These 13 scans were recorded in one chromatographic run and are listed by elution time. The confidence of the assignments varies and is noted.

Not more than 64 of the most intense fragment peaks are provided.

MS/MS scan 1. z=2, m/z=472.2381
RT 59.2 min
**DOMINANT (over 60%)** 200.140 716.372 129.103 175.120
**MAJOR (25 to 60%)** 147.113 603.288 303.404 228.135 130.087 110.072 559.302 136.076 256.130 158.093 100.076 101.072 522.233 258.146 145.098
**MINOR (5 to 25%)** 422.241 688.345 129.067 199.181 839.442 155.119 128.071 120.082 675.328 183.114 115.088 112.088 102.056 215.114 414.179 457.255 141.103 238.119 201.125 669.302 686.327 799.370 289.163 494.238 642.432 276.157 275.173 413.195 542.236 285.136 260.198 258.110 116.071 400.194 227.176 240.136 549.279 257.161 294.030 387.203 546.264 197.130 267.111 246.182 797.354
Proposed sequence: [Formyl]-VQEHFQK
ID confidence: good, 90%
Marked peaks: 147.11 y1 +K, 275.17 y2 +Q, 422.24 y3 +F, 559.30 y4 +H, 688.35 y5 +E, 128.07 b1 +[Formyl]-V, 256.13 b2 +Q, 522.23 b4 +EH, 669.30 b5 +F, 797.35 b6 +Q, 129.10 y1-H2O, 130.09 y1-NH3, 257.16 y2-H2O, 258.15 y2-NH3, 799.37 y6-NH3, 400.19 y6-NH3^2, 238.12 b2-H2O, 100.08 a1, 228.14 a2, 494.24 a4, 413.20 internal HFQ, 414.18 internal EHF, 542.24 internal QEHF, 101.07 Q immonium, 102.06 E immonium, 110.07 H immonium, 120.08 F immonium

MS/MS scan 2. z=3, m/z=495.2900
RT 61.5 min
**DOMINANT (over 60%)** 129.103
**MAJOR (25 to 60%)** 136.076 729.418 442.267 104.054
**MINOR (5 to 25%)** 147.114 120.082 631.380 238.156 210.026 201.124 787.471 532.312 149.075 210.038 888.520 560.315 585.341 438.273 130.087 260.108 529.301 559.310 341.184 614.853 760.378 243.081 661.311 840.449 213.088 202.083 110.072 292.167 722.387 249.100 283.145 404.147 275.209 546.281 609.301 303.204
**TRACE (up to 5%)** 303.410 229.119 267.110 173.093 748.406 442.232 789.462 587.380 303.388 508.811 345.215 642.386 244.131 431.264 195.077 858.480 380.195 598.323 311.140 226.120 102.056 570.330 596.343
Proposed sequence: [Formyl]-VKPDKTGVVTQGVK
ID confidence: good, 90%
Marked peaks: 147.11 y1 +K, 303.20 y3 +GV, 431.26 y4 +Q, 532.31 y5 +T, 631.38 y6 +V, 787.47 y8 +GV, 888.52 y9 +T, 508.81 y10^2 +K, 614.85 y12^2 +PD, 596.34 b5, 129.10 y1-H2O, 130.09 y1-NH3, 238.16 b2-H2O, 341.18 internal KPD, 442.23 internal PDKT, 598.32 internal PDKTGV

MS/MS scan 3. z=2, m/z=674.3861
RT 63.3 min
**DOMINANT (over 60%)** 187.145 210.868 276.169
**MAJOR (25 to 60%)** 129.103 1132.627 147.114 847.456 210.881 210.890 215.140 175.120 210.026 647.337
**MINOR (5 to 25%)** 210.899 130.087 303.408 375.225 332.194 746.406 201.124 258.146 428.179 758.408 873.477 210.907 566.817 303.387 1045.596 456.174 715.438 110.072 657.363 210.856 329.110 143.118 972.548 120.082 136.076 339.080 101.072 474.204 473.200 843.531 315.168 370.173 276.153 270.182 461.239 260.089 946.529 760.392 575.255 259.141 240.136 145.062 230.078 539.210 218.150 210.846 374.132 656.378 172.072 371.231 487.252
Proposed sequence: TLSSDKQLVVEK isolated at M+1
ID confidence: firm, 99%
Marked peaks: 147.11 y1 +K, 276.15 y2 +E, 375.23 y3 +V, 715.44 y6 +QLV, 843.53 y7 +K, 1045.60 y9 +SD, 1132.63 y10 +S, 566.82 y10^2, 215.14 b2 +TL, 760.39 b7, 873.48 b8 +L, 972.55 b9 +V, 129.10 y1-H2O, 130.09 y1-NH3, 258.15 y2-H2O, 187.15 a2, 101.07 Q immonium

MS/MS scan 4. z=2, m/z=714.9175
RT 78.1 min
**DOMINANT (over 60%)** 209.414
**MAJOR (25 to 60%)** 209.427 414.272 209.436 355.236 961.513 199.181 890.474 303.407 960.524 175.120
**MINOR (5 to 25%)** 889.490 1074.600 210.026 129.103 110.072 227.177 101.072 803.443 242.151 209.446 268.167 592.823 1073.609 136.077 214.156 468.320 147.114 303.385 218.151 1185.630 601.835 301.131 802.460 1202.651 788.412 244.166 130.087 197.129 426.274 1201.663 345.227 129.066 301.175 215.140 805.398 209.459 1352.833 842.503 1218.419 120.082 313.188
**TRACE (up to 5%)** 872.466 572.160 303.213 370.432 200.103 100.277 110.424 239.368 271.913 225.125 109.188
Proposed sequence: LIQLASGNTN[Deamidated]LKR
ID confidence: tentative, 50%
Alternatives: LIQLASGN[Deamidated]TNLKR - tentative, 40%
Too few site-determining ions to place the modification firmly.
Marked peaks (top candidate): 175.12 y1 +R, 303.21 y2 +K, 803.44 y7, 890.47 y8 +S, 961.51 y9 +A, 1074.60 y10 +L, 1202.65 y11 +Q, 601.84 y11^2, 227.18 b2 +LI, 355.24 b3 +Q, 468.32 b4 +L, 872.47 y8-H2O, 1185.63 y11-NH3, 592.82 y11-H2O^2, 199.18 a2, 313.19 internal QLA, 426.27 internal IQLA, 101.07 Q immonium

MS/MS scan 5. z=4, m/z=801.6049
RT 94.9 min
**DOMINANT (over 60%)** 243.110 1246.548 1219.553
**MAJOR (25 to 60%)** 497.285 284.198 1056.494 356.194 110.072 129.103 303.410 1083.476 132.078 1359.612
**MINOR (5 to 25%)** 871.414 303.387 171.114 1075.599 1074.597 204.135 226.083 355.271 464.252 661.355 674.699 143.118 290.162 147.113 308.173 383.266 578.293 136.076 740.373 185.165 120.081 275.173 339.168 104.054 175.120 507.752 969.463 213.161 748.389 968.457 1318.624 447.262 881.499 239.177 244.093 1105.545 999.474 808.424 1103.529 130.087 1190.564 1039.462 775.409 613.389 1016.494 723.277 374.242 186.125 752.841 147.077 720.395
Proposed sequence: GLHGFHVHEFGDNTN[Deamidated]GC[Carbamidomethyl]MSSGPHFNPYGK isolated at M+2
ID confidence: fair, 65%
Alternatives: GLHGFHVHEFGDN[Deamidated]TNGC[Carbamidomethyl]MSSGPHFNPYGK isolated at M+2 - speculative, 15%; GLHGFHVHEFGDNTNGC[Carbamidomethyl]MSSGPHFNPYGK isolated at M+3 - speculative, 5%
Deamidation and a 13C precursor both add about 1 Da.
Marked peaks (top candidate): 147.11 y1 +K, 204.14 y2 +G, 464.25 y4 +PY, 578.29 y5 +N, 1016.49 y9, 1103.53 y10 +S, 1190.56 y11 +S, 171.11 b2 +GL, 308.17 b3 +H, 748.39 b7, 507.75 b9^2 +HE, 129.10 y1-H2O, 130.09 y1-NH3, 186.13 y2-H2O, 999.47 y9-NH3, 290.16 b3-H2O, 143.12 a2, 720.40 a7, 104.05 M immonium, 110.07 H immonium, 120.08 F immonium, 136.08 Y immonium

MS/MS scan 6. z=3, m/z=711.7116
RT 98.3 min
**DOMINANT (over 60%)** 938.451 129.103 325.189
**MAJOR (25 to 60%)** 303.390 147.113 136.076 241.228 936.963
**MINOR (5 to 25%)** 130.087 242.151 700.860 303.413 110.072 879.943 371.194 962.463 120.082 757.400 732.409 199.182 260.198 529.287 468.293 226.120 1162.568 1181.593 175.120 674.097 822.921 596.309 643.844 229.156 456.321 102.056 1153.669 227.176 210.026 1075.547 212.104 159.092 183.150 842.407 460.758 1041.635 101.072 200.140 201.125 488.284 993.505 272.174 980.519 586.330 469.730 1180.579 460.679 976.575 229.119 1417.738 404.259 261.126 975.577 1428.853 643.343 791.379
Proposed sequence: RRHEEIVHIDDLMNNIK isolated at M+1
ID confidence: firm, 99%
Marked peaks: 147.11 y1 +K, 260.20 y2 +I, 488.28 y4 +NN, 732.41 y6 +LM, 962.46 y8 +DD, 1075.55 y9 +I, 460.76 b7^2, 529.29 b8^2 +H, 643.34 b10^2 +ID, 700.86 b11^2 +D, 757.40 b12^2 +L, 822.92 b13^2 +M, 879.94 b14^2 +N, 936.96 b15^2 +N, 993.51 b16^2 +I, 129.10 y1-H2O, 130.09 y1-NH3, 102.06 E immonium, 110.07 H immonium, 643.84 b10^2 iso1

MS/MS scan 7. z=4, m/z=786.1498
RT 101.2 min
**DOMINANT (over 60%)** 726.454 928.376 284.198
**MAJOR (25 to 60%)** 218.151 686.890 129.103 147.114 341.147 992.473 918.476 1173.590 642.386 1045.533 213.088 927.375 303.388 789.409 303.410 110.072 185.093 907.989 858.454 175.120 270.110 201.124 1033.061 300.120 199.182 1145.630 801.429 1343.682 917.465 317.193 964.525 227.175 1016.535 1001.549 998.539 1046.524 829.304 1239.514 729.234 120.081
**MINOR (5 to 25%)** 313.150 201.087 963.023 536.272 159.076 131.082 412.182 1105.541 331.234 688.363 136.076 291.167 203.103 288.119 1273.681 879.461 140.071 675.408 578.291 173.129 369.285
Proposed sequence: ETSADGDSVNVHIVNPTTPAQYYHVLRR isolated at M+2
ID confidence: good, 85%
Marked peaks: 175.12 y1 +R, 801.43 y13^2, 858.45 y14^2 +N, 907.99 y15^2 +V, 964.53 y16^2 +I, 1033.06 y17^2 +H, 879.46 y23^3, 213.09 b2-H2O, 300.12 b3-H2O, 203.10 a2, 110.07 H immonium, 136.08 Y immonium

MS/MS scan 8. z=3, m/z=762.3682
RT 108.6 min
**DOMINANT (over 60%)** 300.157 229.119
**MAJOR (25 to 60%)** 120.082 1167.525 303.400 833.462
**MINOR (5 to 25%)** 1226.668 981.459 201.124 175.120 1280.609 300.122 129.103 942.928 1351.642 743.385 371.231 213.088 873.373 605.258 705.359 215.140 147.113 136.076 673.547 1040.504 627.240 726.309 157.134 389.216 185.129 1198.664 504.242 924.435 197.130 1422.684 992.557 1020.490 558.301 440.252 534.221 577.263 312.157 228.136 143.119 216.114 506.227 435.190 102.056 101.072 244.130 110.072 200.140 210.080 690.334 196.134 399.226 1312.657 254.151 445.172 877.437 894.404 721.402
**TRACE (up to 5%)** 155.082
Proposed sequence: VEAVPDSYAALGEGPHWDVDR isolated at M+2
ID confidence: firm, 99%
Marked peaks: 175.12 y1 +R, 389.22 y3 +VD, 504.24 y4 +D, 924.44 y7 +PHW, 981.46 y8 +G, 1167.53 y10 +GE, 1280.61 y11 +L, 1351.64 y12 +A, 1422.68 y13 +A, 894.40 y16^2 +DSY, 942.93 y17^2 +P, 229.12 b2 +VE, 300.16 b3 +A, 399.23 b4 +V, 201.12 a2, 371.23 a4, 155.08 internal GP, 157.13 internal AL-CO, 185.13 internal AL, 197.13 internal VP, 213.09 internal PD, 300.12 internal PDS, 312.16 internal VPD, 534.22 internal PDSYA, 605.26 internal PDSYAA, 102.06 E immonium, 110.07 H immonium, 136.08 Y immonium

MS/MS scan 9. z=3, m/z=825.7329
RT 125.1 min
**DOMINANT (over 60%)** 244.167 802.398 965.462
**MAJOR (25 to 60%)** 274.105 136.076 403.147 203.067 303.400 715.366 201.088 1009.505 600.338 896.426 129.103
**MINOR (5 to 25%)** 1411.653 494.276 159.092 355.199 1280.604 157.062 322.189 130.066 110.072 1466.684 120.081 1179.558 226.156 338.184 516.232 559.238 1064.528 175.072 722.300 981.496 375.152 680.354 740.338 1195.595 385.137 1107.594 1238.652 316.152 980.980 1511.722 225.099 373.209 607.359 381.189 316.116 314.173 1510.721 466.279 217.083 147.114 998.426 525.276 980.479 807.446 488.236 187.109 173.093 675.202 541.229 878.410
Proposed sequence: SDAELGVSHLWTDVYSN[Deamidated]NLEPK
ID confidence: good, 95%
Marked peaks: 147.11 y1 +K, 244.17 y2 +P, 373.21 y3 +E, 187.11 y3^2, 600.34 y5 +NL, 715.37 y6 +N[Deamidated], 802.40 y7 +S, 965.46 y8 +Y, 1064.53 y9 +V, 1179.56 y10 +D, 1280.60 y11 +T, 1466.68 y12 +W, 980.48 y17^2, 203.07 b2 +SD, 274.11 b3 +A, 403.15 b4 +E, 516.23 b5 +L, 1009.51 b10, 1411.65 b13 +WTD, 1510.72 b14 +V, 129.10 y1-H2O, 226.16 y2-H2O, 355.20 y3-H2O, 385.14 b4-H2O, 878.41 b9-H2O, 175.07 a2, 375.15 a4, 488.24 a5, 173.09 internal AE-CO, 201.09 internal AE, 217.08 internal TD, 225.10 internal SH, 314.17 internal AEL, 316.12 internal DAE, 316.15 internal TDV, 338.18 internal SHL, 381.19 internal GVSH, 110.07 H immonium, 136.08 Y immonium, 159.09 W immonium, 980.98 y17^2 iso1, 1511.72 b14 iso1

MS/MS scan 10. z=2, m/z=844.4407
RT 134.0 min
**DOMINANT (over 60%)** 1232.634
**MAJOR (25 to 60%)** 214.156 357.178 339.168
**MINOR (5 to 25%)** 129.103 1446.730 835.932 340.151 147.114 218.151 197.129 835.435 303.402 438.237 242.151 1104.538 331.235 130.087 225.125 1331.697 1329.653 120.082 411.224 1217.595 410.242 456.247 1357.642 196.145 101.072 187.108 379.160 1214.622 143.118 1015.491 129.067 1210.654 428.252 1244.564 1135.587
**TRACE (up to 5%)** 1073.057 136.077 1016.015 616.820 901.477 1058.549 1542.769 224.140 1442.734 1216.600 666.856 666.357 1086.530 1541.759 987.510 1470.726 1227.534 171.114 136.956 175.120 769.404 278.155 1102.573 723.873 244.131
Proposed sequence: unknown

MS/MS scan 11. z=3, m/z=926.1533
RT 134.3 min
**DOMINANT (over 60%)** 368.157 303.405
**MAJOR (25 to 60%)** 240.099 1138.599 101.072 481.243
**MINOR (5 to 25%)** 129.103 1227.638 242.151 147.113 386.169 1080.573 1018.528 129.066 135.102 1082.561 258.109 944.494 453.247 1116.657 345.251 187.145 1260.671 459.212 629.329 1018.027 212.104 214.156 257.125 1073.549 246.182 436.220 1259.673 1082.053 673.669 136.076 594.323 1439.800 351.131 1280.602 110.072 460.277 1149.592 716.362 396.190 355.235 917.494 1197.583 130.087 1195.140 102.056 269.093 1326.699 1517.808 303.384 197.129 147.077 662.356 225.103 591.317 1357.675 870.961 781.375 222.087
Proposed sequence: EQQILQFFVQRPNENLQAMDVVK isolated at M+2
ID confidence: firm, 99%
Marked peaks: 147.11 y1 +K, 246.18 y2 +V, 345.25 y3 +V, 460.28 y4 +D, 591.32 y5 +M, 662.36 y6 +A, 1357.68 y12, 870.96 y15^2 +VQR, 944.49 y16^2 +F, 1018.03 y17^2 +F, 1082.05 y18^2 +Q, 1138.60 y19^2 +L, 1195.14 y20^2 +I, 258.11 b2 +EQ, 386.17 b3 +Q, 129.10 y1-H2O, 130.09 y1-NH3, 1073.55 y18-NH3^2, 240.10 b2-H2O, 368.16 b3-H2O, 481.24 b4-H2O, 594.32 b5-H2O, 102.06 a1, 212.10 internal PN, 214.16 internal QI-CO, 242.15 internal QI, 257.13 internal QQ, 355.24 internal QIL, 101.07 Q immonium, 1018.53 y17^2 iso1, 1082.56 y18^2 iso1

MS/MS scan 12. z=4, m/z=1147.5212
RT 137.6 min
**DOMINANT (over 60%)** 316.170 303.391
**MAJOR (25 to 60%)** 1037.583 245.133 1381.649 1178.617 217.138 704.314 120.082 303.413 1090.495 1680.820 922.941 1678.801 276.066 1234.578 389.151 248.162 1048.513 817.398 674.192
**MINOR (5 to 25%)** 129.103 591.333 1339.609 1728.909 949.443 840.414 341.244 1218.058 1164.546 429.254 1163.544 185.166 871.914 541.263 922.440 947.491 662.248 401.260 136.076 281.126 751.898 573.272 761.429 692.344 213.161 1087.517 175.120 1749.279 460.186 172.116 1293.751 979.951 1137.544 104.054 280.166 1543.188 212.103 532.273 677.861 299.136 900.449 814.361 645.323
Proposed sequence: MLAIC[Carbamidomethyl]DISADPGGSIEFMNEC[Carbamidomethyl]TTIDTPFC[Carbamidomethyl]LYDADRNKDTK isolated at M+2
ID confidence: tentative, 60%
Alternatives: MLAIC[Carbamidomethyl]DISADPGGSIEFMN[Deamidated]EC[Carbamidomethyl]TTIDTPFC[Carbamidomethyl]LYDADRNKDTK isolated at M+1 - speculative, 25%
Deamidation and a 13C precursor both add about 1 Da.
Marked peaks (top candidate): 248.16 y2 +TK, 761.43 y6, 947.49 y8 +AD, 871.91 y14^2, 922.44 y15^2 +T, 979.95 y16^2 +D, 1137.54 y19^2 +TTI, 245.13 b2 +ML, 316.17 b3 +A, 429.25 b4 +I, 704.31 b6 +C[Carbamidomethyl]D, 817.40 b7 +I, 1090.50 b10 +SAD, 129.10 y1-H2O, 217.14 a2, 401.26 a4, 212.10 internal PGG, 299.14 internal PGGS, 389.15 internal IC[Carbamidomethyl]D, 460.19 internal AIC[Carbamidomethyl]D, 541.26 internal PGGSIE, 104.05 M immonium, 120.08 F immonium, 136.08 Y immonium, 922.94 y15^2 iso1

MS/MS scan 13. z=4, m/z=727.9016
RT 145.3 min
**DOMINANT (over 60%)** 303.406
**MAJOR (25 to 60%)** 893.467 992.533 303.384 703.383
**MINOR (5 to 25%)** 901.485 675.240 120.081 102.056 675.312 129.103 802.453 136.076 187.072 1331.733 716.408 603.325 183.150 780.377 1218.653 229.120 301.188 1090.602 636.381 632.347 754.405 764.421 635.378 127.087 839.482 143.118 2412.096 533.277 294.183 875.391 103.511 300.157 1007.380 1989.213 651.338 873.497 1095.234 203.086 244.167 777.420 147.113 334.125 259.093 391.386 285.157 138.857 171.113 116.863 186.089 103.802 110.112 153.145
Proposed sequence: LPPVEVEEVLGEANVLQNFLINEGRK isolated at M+2
ID confidence: good, 90%
Marked peaks: 147.11 y1 +K, 603.33 y5, 716.41 y6 +I, 1090.60 y9 +NFL, 1218.65 y10 +Q, 901.49 y16^2, 635.38 b6, 764.42 b7 +E, 893.47 b8 +E, 992.53 b9 +V, 129.10 y1-H2O, 183.15 a2, 285.16 internal ANV, 294.18 internal PPV, 300.16 internal LGE, 651.34 internal PPVEVE, 102.06 E immonium, 120.08 F immonium, 636.38 b6 iso1

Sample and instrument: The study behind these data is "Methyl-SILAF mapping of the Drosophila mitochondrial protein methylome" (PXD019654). Species: Drosophila melanogaster. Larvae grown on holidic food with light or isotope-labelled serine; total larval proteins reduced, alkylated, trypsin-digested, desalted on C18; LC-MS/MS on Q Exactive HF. The enzyme used for digestion was trypsin. Ion dissociation was performed by HCD.